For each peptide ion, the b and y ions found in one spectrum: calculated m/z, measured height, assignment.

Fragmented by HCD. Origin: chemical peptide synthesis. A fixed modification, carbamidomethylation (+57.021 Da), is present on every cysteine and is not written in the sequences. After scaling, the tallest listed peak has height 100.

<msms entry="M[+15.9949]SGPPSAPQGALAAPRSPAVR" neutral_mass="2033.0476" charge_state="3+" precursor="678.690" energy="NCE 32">
<mz_array>175.119 235.075 292.096 389.149 391.735 427.254 442.277 462.772 486.202 519.314 529.309 554.833 573.234 583.344 644.271 647.373 695.899 731.418 774.934 782.463 823.460 853.500 871.987 900.497 944.013 1390.791</mz_array>
<intensity_array>7 33 10 3 1 1 1 1 1 2 1 1 1 3 3 4 100 25 25 1 80 1 54 28 10 1</intensity_array>
<ion>"y1" "b2" "b3" "b4" "y7 2+" "y8 2+" "y4" "y9 2+" "b5" "y10 2+" "y5" "y11 2+" "b6" "y12 2+" "b7" "y13 2+" "y14 2+" "y15 2+" "y16 2+" "y7" "y17 2+" "y8" "y18 2+" "y19 2+" "y20 2+" "y14"</ion>
</msms>

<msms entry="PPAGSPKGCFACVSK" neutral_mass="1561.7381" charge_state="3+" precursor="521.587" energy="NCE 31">
<mz_array>147.113 195.113 234.145 266.150 318.179 323.171 333.213 410.203 426.705 493.244 500.239 507.256 535.758 564.281 577.278 615.773 620.794 635.351 649.305 665.308 684.824 708.824 711.349 733.350 871.380 928.402 1153.549</mz_array>
<intensity_array>14 3 17 1 2 3 3 12 2 7 1 1 6 7 15 9 4 6 20 2 48 2 12 100 4 17 8</intensity_array>
<ion>"y1" "b2" "y2" "b3" "b7 2+" "b4" "y3" "b5" "b9 2+" "y4" "b10 2+" "b6" "b11 2+" "y5" "y10 2+" "b12 2+" "y11 2+" "b7" "y12 2+" "b13 2+" "y13 2+" "b14 2+" "y6" "y14 2+" "y7" "y8" "y10"</ion>
</msms>

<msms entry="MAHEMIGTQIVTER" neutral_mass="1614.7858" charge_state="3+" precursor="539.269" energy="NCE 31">
<mz_array>175.119 203.085 203.108 252.642 300.617 304.162 309.184 340.144 357.159 373.214 385.670 405.209 436.194 469.186 500.223 504.278 556.765 600.227 617.362 713.311 745.420 770.332 846.468 871.380 903.489 999.439 1112.523</mz_array>
<intensity_array>14 1 1 4 1 5 1 8 1 1 1 47 7 17 2 100 1 24 60 20 14 14 1 7 3 11 2</intensity_array>
<ion>"y1" "b2" "y3 2+" "y4 2+" "b5 2+" "y2" "y5 2+" "b3" "b6 2+" "y6 2+" "b7 2+" "y3" "b8 2+" "b4" "b9 2+" "y4" "b10 2+" "b5" "y5" "b6" "y6" "b7" "y7" "b8" "y8" "b9" "b10"</ion>
</msms>

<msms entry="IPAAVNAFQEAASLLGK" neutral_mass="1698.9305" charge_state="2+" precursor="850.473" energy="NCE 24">
<mz_array>147.113 204.134 211.144 282.181 317.218 353.218 430.302 452.287 517.334 566.330 588.372 637.367 659.409 784.435 788.451 793.930 916.510 1063.578 1112.573 1134.615 1183.611 1248.658 1347.727 1383.727 1418.764 1489.801</mz_array>
<intensity_array>5 35 13 10 15 24 7 38 10 13 7 13 7 6 11 100 14 22 5 18 5 45 17 6 12 10</intensity_array>
<ion>"y1" "y2" "b2" "b3" "y3" "b4" "y4" "b5" "y5" "b6" "y6" "b7" "y7" "b8" "y8" "y16 2+" "y9" "y10" "b11" "y11" "b12" "y12" "y13" "b14" "y14" "y15"</ion>
</msms>

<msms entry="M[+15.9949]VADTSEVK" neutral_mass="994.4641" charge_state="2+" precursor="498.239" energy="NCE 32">
<mz_array>147.113 246.181 247.111 318.148 375.224 462.256 534.223 563.304 678.330 749.368 848.436</mz_array>
<intensity_array>15 25 24 10 3 10 1 23 26 100 11</intensity_array>
<ion>"y1" "y2" "b2" "b3" "y3" "y4" "b5" "y5" "y6" "y7" "y8"</ion>
</msms>

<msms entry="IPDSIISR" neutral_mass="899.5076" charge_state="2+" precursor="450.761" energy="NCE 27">
<mz_array>175.119 211.144 244.663 262.151 326.171 345.693 375.235 394.219 413.203 488.319 526.287 575.351 639.371 690.378 787.431</mz_array>
<intensity_array>1 3 1 1 1 1 5 100 1 2 1 11 1 16 18</intensity_array>
<ion>"y1" "b2" "y4 2+" "y2" "b3" "y6 2+" "y3" "y7 2+" "b4" "y4" "b5" "y5" "b6" "y6" "y7"</ion>
</msms>

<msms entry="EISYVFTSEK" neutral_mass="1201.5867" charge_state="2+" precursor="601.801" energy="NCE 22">
<mz_array>147.113 243.134 276.155 330.166 355.690 363.187 437.221 464.235 480.737 493.229 537.279 592.298 611.304 710.372 739.366 840.414 873.435 960.467 1073.551</mz_array>
<intensity_array>2 28 2 5 1 11 6 24 18 2 2 7 100 70 1 1 21 94 1</intensity_array>
<ion>"y1" "b2" "y2" "b3" "y6 2+" "y3" "y7 2+" "y4" "y8 2+" "b4" "y9 2+" "b5" "y5" "y6" "b6" "b7" "y7" "y8" "y9"</ion>
</msms>

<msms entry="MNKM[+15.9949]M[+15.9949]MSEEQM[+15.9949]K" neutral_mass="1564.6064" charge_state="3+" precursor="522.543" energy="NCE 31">
<mz_array>147.113 246.091 294.148 334.632 422.207 551.249 660.769 668.256 680.292 717.790 767.324 898.365 1045.400 1192.435</mz_array>
<intensity_array>27 15 13 7 7 27 40 14 30 100 56 8 7 7</intensity_array>
<ion>"y1" "b2" "y2" "b5 2+" "y3" "y4" "y10 2+" "b5" "y5" "y11 2+" "y6" "y7" "y8" "y9"</ion>
</msms>

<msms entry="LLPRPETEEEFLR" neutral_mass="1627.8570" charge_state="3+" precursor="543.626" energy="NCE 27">
<mz_array>175.119 218.139 227.175 240.668 288.203 347.182 411.703 435.271 462.227 480.329 564.314 575.275 597.804 653.325 693.357 701.852 706.425 758.394 807.472 822.399 923.447 936.515 1065.557 1149.542</mz_array>
<intensity_array>1 1 6 1 1 1 1 1 1 1 1 1 1 1 4 100 1 2 1 1 1 1 1 1</intensity_array>
<ion>"y1" "y3 2+" "b2" "b4 2+" "y2" "y5 2+" "y6 2+" "y3" "y7 2+" "b4" "y4" "y9 2+" "b10 2+" "y10 2+" "y5" "y11 2+" "b6" "y12 2+" "b7" "y6" "y7" "b8" "b9" "y9"</ion>
</msms>

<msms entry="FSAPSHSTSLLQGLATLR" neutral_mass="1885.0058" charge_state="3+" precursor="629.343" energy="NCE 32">
<mz_array>175.119 235.108 288.203 379.730 389.251 451.704 460.288 508.246 573.372 630.393 657.328 758.452 790.941 826.460 871.536 902.400 1015.484 1128.568 1172.700</mz_array>
<intensity_array>14 7 4 2 13 2 36 3 15 100 3 61 8 6 15 10 24 10 4</intensity_array>
<ion>"y1" "b2" "y2" "y7 2+" "y3" "b9 2+" "y4" "b10 2+" "y5" "y6" "b13 2+" "y7" "y15 2+" "y16 2+" "y8" "b9" "b10" "b11" "y11"</ion>
</msms>

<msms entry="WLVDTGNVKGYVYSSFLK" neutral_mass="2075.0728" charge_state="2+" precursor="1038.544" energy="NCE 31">
<mz_array>147.113 260.197 300.171 399.239 407.265 494.297 514.266 581.329 615.314 731.390 744.393 748.383 781.914 786.378 839.428 843.461 885.446 888.962 945.504 1006.524 1063.546 1070.563 1191.641 1233.626 1290.709 1332.695 1404.752 1461.774 1562.821 1677.848</mz_array>
<intensity_array>26 40 100 12 17 17 19 27 9 3 34 3 45 13 27 18 19 53 21 12 61 4 46 4 10 8 4 14 12 9</intensity_array>
<ion>"y1" "y2" "b2" "b3" "y3" "y4" "b4" "y5" "b5" "y13 2+" "y6" "b13 2+" "y14 2+" "b7" "y15 2+" "y7" "b8" "y16 2+" "y17 2+" "y8" "y9" "b10" "y10" "b11" "y11" "b12" "y12" "y13" "y14" "y15"</ion>
</msms>

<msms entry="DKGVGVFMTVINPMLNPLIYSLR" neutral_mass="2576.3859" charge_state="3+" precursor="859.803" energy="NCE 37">
<mz_array>175.119 229.124 244.129 288.203 375.235 400.219 431.263 457.241 538.298 556.309 651.382 764.466 834.418 861.519 935.466 975.562 1034.534 1088.646 1261.661 1316.740 1430.782</mz_array>
<intensity_array>67 9 9 9 10 8 10 8 30 19 32 15 14 100 17 76 23 41 10 41 13</intensity_array>
<ion>"y1" "b5 2+" "b2" "y2" "y3" "b4" "y7 2+" "b5" "y4" "b6" "y5" "y6" "b8" "y7" "b9" "y8" "b10" "y9" "b12" "y11" "y12"</ion>
</msms>

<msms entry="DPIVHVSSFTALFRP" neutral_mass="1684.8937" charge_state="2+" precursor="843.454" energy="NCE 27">
<mz_array>213.087 272.172 326.171 419.240 425.239 426.242 532.324 562.298 603.361 631.338 661.367 680.872 704.409 737.414 748.399 785.941 835.431 851.477 938.509 1025.542 1124.610 1154.584 1261.669 1360.737</mz_array>
<intensity_array>3 2 31 4 16 1 3 21 2 38 20 22 4 7 2 100 5 4 8 50 30 3 41 8</intensity_array>
<ion>"b2" "y2" "b3" "y3" "b4" "y7 2+" "y4" "b5" "y5" "y11 2+" "b6" "y12 2+" "y6" "y13 2+" "b7" "y14 2+" "b8" "y7" "y8" "y9" "y10" "b11" "y11" "y12"</ion>
</msms>

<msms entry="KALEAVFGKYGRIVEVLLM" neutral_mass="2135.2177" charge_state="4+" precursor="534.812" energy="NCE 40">
<mz_array>150.058 200.139 263.142 313.223 440.919 442.266 478.614 511.636 513.303 554.313 554.651 587.673 596.842 612.372 625.368 646.369 660.875 703.406 717.417 759.440 766.951 816.461 831.472 881.007 937.549 1004.569 1320.742</mz_array>
<intensity_array>100 5 16 5 2 7 1 2 12 1 20 5 3 25 1 1 7 7 8 8 10 5 80 30 5 2 2</intensity_array>
<ion>"y1" "b2" "y2" "b3" "b12 3+" "b4" "b13 3+" "b14 3+" "b5" "b10 2+" "b15 3+" "b16 3+" "y10 2+" "b6" "b17 3+" "y17 3+" "b12 2+" "y6" "b13 2+" "b7" "b14 2+" "b8" "b15 2+" "b16 2+" "b17 2+" "y18 2+" "b12"</ion>
</msms>